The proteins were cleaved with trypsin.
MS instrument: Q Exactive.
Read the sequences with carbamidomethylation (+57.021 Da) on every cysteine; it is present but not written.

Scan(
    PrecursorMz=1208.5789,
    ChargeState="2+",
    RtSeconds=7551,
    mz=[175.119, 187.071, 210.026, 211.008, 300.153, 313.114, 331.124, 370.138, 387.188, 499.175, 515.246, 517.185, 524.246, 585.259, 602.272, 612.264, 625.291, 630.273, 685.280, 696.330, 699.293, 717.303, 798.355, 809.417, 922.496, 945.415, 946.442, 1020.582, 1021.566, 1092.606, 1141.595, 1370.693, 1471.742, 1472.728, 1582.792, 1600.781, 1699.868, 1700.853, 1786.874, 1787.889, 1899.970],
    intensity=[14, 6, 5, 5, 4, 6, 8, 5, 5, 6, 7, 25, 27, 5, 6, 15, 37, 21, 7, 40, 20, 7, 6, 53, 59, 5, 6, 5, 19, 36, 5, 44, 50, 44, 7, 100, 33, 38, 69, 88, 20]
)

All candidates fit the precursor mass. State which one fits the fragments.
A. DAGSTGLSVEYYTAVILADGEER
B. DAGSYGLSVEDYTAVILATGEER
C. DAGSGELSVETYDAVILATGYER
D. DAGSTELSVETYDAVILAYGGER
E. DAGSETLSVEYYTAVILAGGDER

Best fit: C
Per candidate, the matched b and y ions number 4 for A, 3 for B, 20 for C, 3 for D and 3 for E.

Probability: 0.99
Labelled peaks: 175.119 y1 | 187.071 b2 | 300.153 internal GEL | 313.114 b4-H2O | 331.124 b4 | 370.138 b5-H2O | 387.188 internal SGEL | 499.175 b6-H2O | 517.185 b6 | 524.246 y4 | 612.264 b7-H2O | 625.291 y5 | 630.273 b7 | 696.330 y6 | 699.293 b8-H2O | 717.303 b8 | 798.355 b9-H2O | 809.417 y7 | 922.496 y8 | 945.415 b10 | 1021.566 y9 | 1092.606 y10 | 1370.693 y12 | 1471.742 y13 | 1600.781 y14 | 1699.868 y15 | 1786.874 y16 | 1787.889 y16 isotope | 1899.970 y17